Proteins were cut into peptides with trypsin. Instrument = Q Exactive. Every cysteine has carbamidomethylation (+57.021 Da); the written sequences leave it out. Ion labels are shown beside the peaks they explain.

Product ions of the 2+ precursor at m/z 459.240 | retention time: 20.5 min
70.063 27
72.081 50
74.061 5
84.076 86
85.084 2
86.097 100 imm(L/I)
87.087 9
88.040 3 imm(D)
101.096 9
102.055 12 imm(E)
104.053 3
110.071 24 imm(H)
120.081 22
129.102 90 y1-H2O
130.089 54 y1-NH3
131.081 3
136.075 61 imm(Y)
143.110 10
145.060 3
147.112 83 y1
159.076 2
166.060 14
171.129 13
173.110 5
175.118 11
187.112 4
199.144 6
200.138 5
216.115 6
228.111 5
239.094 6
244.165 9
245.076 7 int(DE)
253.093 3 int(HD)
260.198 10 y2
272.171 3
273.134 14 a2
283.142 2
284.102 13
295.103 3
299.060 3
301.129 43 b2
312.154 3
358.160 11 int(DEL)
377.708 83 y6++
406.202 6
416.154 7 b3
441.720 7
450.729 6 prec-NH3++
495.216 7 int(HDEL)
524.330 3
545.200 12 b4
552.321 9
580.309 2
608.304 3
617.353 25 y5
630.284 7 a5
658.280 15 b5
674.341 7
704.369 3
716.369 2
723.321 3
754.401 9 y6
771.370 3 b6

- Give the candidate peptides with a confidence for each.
  1. YHDELIK, probability 99%